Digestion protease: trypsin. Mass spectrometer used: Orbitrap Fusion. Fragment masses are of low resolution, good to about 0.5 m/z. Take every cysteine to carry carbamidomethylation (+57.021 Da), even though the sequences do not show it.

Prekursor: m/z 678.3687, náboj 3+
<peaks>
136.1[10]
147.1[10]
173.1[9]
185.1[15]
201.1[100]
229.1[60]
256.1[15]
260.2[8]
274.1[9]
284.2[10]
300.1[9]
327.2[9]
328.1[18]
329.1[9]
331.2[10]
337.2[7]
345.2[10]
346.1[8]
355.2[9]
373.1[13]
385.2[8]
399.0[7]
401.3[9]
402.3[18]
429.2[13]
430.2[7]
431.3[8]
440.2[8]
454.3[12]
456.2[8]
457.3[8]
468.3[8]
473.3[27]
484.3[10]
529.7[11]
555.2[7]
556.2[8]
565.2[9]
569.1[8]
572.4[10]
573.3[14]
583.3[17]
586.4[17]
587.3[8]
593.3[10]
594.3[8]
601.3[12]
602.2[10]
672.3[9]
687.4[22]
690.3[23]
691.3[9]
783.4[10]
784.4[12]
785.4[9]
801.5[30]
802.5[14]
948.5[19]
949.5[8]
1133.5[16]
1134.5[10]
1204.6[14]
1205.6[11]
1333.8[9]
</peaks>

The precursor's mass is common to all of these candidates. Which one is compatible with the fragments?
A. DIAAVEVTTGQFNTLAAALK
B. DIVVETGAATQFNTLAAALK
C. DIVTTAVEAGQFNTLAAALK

DIVTTAVEAGQFNTLAAALK (C).

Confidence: confident
Peak annotations: 147.1 (y1), 260.2 (y2), 331.2 (y3), 402.3 (y4), 473.3 (y5), 586.4 (y6), 687.4 (y7), 801.5 (y8), 948.5 (y9), 1133.5 (y11), 1204.6 (y12), 1333.8 (y13), 229.1 (b2), 328.1 (b3), 429.2 (b4), 601.3 (b6), 385.2 (y4-NH3), 456.2 (y5-NH3), 784.4 (y8-NH3), 583.3 (b6-H2O), 201.1 (a2), 300.1 (a3), 401.3 (y8^2 or a4), 587.3 (y6 isotope), 802.5 (y8 isotope), 949.5 (y9 isotope), 1134.5 (y11 isotope), 1205.6 (y12 isotope)